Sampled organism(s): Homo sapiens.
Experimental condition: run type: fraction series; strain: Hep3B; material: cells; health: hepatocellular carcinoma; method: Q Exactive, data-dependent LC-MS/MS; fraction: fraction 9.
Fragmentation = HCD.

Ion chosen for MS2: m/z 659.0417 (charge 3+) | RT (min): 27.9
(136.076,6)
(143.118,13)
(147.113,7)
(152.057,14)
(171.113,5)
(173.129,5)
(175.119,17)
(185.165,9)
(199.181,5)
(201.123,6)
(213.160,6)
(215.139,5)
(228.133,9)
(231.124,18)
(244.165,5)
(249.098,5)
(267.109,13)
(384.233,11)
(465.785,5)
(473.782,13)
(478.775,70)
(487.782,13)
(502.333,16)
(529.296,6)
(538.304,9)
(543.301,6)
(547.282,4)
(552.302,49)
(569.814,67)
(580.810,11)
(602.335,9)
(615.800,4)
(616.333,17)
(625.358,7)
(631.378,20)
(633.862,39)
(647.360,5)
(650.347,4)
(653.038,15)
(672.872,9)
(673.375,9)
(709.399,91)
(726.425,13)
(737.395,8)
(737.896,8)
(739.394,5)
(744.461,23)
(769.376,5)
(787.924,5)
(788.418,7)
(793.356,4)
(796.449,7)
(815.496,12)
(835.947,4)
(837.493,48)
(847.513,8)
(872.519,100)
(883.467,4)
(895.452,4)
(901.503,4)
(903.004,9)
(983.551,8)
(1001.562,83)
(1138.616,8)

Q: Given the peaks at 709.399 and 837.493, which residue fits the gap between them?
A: A residue mass of 128.095, that of lysine (K), matches the observed gap of 128.094.

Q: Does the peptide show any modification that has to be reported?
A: The answer is no.

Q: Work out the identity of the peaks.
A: a2 at 143.12; b2 at 171.11; y1 at 175.12; internal TL at 215.14; b3 at 228.13; internal HE-H2O at 249.10; internal HE at 267.11; b4 at 384.23; b9-H2O^2+ at 478.78; b9^2+ at 487.78; y4 at 502.33; b10-H2O^2+ at 543.30; b10^2+ at 552.30; y10^2+ at 569.81; b11^2+ at 580.81; y16^3+ at 602.34; b12^2+ at 616.33; y5 at 631.38; y11^2+ at 633.86; prec-H2O^3+ at 653.04; b13^2+ at 672.87; b13^2+ 13C at 673.38; b7 at 709.40; b14^2+ at 737.40; b14^2+ 13C at 737.90; y6 at 744.46; b15^2+ at 787.92; y14^2+ at 796.45; y7 at 815.50; b16-NH3^2+ at 835.95; b8 at 837.49; y8 at 872.52; y16^2+ at 903.00; y9-H2O at 983.55; y9 at 1001.56; y10 at 1138.62

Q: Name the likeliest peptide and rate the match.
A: AVGRPLDKHEGALETLLR 0.99